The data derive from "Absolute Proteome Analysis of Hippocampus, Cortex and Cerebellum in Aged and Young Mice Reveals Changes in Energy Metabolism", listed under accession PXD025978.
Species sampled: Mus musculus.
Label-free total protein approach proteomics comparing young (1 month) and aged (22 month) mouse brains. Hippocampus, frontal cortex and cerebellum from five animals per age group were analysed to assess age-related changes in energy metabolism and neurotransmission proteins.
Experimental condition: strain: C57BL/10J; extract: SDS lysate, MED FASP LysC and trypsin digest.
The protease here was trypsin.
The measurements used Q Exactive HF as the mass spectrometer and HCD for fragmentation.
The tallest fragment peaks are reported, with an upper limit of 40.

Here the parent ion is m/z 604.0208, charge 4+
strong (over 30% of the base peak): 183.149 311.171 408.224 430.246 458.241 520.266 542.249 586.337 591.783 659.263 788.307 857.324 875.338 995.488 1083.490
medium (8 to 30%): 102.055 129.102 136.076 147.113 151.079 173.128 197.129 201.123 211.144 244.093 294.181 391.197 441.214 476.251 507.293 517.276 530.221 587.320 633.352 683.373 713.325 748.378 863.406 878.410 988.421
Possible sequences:
- REDEEESLNEVGYDDIGGCRK, 99%
PTMs: none
Explained intensity: 44%
Bond coverage: 12 of 20
Protein's organism: Mus musculus
Measured neutral mass: 2412.054 Da
Fragment ions: 147.113 y1 | 520.266 y5 | 633.352 y6 | 748.378 y7 | 863.406 y8 | 1083.490 y10 | 542.249 y10 2+ | 591.783 y11 2+ | 713.325 y13 2+ | 530.221 b4 | 659.263 b5 | 788.307 b6 | 875.338 b7 | 988.421 b8 | 129.102 y1-H2O | 857.324 b7-H2O | 102.055 E immonium | 136.076 Y immonium